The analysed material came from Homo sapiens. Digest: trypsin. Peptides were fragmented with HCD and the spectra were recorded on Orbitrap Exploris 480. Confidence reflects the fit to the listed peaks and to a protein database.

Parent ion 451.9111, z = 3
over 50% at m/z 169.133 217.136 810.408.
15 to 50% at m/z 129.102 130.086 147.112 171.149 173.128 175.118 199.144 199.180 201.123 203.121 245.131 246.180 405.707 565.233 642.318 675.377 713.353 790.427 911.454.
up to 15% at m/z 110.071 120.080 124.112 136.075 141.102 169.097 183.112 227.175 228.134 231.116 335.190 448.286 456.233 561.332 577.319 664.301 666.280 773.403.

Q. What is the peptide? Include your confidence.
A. LMVVTPAGHSDVK
Est. probability: 0.99

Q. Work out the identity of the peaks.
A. 147.11 [y1] | 246.18 [y2] | 642.32 [y6] | 713.35 [y7] | 810.41 [y8] | 405.71 [y8 2+] | 911.45 [y9] | 456.23 [y9 2+] | 245.13 [b2] | 129.10 [y1-H2O] | 130.09 [y1-NH3] | 217.14 [a2] | 565.23 [internal PAGHSD] | 110.07 [imm. H]

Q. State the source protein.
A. General transcription factor IIH subunit 4 (GTF2H4, Q92759), residues 440 to 452.

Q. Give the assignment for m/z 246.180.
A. That peak, m/z 246.180, is y2: the last 2 residues (VK), charge 1+.

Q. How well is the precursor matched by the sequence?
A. Calculated m/z 451.9114 implies an error of -0.6 ppm.